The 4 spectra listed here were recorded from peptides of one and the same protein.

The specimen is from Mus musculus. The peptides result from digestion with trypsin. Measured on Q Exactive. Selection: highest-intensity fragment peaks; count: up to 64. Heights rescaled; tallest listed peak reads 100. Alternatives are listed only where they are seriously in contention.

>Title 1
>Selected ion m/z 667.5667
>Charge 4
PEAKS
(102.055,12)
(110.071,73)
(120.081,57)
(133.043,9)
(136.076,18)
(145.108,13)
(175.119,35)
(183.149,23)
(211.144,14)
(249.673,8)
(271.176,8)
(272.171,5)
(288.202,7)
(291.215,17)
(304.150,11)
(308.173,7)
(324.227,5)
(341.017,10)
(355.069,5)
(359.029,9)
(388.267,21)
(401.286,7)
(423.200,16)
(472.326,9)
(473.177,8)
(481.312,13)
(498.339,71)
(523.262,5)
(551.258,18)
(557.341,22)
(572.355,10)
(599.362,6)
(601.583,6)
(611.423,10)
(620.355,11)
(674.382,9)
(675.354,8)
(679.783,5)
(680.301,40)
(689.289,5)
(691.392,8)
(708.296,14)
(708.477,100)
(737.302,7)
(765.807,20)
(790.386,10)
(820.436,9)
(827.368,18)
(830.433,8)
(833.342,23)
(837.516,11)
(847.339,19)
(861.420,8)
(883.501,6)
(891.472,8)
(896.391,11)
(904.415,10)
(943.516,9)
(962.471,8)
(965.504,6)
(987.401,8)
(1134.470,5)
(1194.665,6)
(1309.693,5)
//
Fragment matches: 175.12 -> y1 +R, 288.20 -> y2 +L, 401.29 -> y3 +L, 498.34 -> y4 +P, 249.67 -> y4++, 611.42 -> y5 +L, 708.48 -> y6 +P, 837.52 -> y7 +E, 1194.67 -> y10 +GYH, 1309.69 -> y11 +N[Deamidated], 308.17 -> b1 +[iTRAQ4plex]-Y, 423.20 -> b2 +D, 551.26 -> b3 +Q, 680.30 -> b4 +E, 827.37 -> b5 +F, 987.40 -> b6 +C[Carbamidomethyl], 1134.47 -> b7 +F, 679.78 -> b9++ +SH, 737.30 -> b10++ +N[Deamidated], 765.81 -> b11++ +G, 847.34 -> b12++ +Y, 271.18 -> y2-NH3, 481.31 -> y4-NH3, 523.26 -> a3, 183.15 -> internal PL-CO, 211.14 -> internal PL, 324.23 -> internal LPL, 473.18 -> internal HN[Deamidated]GY, 102.06 -> imm E, 110.07 -> imm H, 120.08 -> imm F, 133.04 -> imm C(cam), 136.08 -> imm Y, 145.11 -> tag ion
Candidates, best first: {"[iTRAQ4plex]-YDQEFC[Carbamidomethyl]FSHN[Deamidated]GYHEPLPLLR": "firm, 99%"}

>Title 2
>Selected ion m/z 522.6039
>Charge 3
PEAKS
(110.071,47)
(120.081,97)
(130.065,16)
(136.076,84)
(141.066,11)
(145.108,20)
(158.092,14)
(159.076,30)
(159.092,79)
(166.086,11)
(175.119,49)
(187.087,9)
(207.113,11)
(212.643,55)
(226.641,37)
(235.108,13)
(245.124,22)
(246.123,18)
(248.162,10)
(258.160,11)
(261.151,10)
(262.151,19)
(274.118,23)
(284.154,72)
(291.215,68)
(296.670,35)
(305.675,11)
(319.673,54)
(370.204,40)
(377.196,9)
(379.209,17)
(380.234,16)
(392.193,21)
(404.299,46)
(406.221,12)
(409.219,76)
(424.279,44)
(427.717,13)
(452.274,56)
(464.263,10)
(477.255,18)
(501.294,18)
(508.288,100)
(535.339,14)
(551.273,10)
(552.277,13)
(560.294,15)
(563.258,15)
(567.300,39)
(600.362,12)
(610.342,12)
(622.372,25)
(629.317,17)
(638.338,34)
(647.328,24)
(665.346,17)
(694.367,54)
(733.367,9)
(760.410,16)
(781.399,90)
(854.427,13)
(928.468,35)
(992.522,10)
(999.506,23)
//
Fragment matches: 175.12 -> y1 +R, 262.15 -> y2 +S, 409.22 -> y3 +F, 508.29 -> y4 +V, 694.37 -> y5 +W, 781.40 -> y6 +S, 928.47 -> y7 +F, 999.51 -> y8 +A, 452.27 -> b3 +[iTRAQ4plex]-LGH, 226.64 -> b3++, 567.30 -> b4 +N[Deamidated], 284.15 -> b4++, 638.34 -> b5 +A, 319.67 -> b5++, 158.09 -> y1-NH3, 245.12 -> y2-NH3, 392.19 -> y3-NH3, 854.43 -> b7-H2O, 427.72 -> b7-H2O++, 424.28 -> a3, 610.34 -> a5, 207.11 -> internal FS-CO, 235.11 -> internal FS, 246.12 -> internal SW-CO, 274.12 -> internal SW, 110.07 -> imm H, 120.08 -> imm F, 159.09 -> imm W, 145.11 -> tag ion
Candidates, best first: {"[iTRAQ4plex]-LGHN[Deamidated]AFSWVFSR": "firm, 99%"}

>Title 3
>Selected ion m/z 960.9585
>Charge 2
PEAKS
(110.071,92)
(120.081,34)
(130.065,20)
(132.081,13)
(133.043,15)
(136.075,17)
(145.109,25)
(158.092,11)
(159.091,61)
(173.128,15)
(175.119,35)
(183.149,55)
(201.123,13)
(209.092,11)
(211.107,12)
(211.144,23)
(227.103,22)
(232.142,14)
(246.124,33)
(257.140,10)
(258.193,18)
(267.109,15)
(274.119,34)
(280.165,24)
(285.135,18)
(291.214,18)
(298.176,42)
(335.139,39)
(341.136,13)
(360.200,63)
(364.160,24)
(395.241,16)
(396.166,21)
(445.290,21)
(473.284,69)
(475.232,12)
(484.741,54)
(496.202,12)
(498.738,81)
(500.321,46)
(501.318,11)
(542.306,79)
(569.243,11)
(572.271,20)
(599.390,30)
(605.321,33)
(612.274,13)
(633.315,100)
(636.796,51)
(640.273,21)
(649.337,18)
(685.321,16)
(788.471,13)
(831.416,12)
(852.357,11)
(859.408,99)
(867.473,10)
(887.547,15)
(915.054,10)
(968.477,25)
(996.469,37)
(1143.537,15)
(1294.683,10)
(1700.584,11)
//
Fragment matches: 649.34 -> y5, 232.14 -> b1 +[iTRAQ4plex]-S, 360.20 -> b2 +Q, 473.28 -> b3 +L, 633.32 -> b4 +C[Carbamidomethyl], 859.41 -> b6 +PE, 996.47 -> b7 +H, 498.74 -> b7++, 1143.54 -> b8 +F, 572.27 -> b8++, 636.80 -> b9++ +E, 685.32 -> b10++ +P, 445.29 -> a3, 605.32 -> a4, 831.42 -> a6, 968.48 -> a7, 173.13 -> internal LS-CO, 183.15 -> internal PL-CO, 201.12 -> internal LS, 209.09 -> internal PE-H2O, 211.14 -> internal PL, 227.10 -> internal PE, 246.12 -> internal SW-CO, 257.14 -> internal HF-CO, 267.11 -> internal EH, 274.12 -> internal SW, 280.17 -> internal PLS-H2O, 285.14 -> internal HF, 298.18 -> internal PLS, 364.16 -> internal PEH, 640.27 -> internal PEHFE, 110.07 -> imm H, 120.08 -> imm F, 133.04 -> imm C(cam), 159.09 -> imm W, 145.11 -> tag ion
Candidates, best first: {"[iTRAQ4plex]-SQLC[Carbamidomethyl]PEHFEPLSWF": "firm, 99%"}

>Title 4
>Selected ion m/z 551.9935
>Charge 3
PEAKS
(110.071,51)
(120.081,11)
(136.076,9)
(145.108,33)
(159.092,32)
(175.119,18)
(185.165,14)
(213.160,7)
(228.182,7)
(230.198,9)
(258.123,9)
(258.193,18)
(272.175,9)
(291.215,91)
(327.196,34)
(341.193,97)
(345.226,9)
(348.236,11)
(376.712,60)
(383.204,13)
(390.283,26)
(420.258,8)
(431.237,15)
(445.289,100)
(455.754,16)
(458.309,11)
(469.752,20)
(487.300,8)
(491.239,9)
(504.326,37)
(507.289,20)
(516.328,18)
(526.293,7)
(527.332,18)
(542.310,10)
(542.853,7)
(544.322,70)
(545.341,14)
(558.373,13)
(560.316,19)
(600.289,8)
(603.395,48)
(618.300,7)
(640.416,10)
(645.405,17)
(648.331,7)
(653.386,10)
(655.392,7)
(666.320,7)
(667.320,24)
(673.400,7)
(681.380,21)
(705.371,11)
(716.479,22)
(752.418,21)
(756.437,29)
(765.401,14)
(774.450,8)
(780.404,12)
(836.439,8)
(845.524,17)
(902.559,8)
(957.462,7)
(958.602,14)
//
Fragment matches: 291.22 -> y1 +K[iTRAQ4plex], 390.28 -> y2 +V, 504.33 -> y3 +N, 603.40 -> y4 +V, 716.48 -> y5 +I, 902.56 -> y6 +W, 487.30 -> y7++ +A, 431.24 -> b3 +[iTRAQ4plex]-QTG, 544.32 -> b4 +L, 681.38 -> b5 +H, 341.19 -> b5++, 752.42 -> b6 +A, 376.71 -> b6++, 469.75 -> b7++ +W, 526.29 -> b8++ +I, 516.33 -> a4, 653.39 -> a5, 185.17 -> internal IV-CO, 213.16 -> internal IV, 258.12 -> internal AW, 110.07 -> imm H, 159.09 -> imm W, 145.11 -> tag ion
Candidates, best first: {"[iTRAQ4plex]-QTGLHAWIVNVK[iTRAQ4plex]": "firm, 99%"}

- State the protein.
  B box and SPRY domain-containing protein (Bspry, Q80YW5).

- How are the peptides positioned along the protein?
  SQLCPEHFEPLSWF (67-80), QTGLHAWIVNVK (330-341), LGHNAFSWVFSR (366-377), YDQEFCFSHNGYHEPLPLLR (378-397).

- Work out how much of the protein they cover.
  58 of 473 residues; coverage 12%.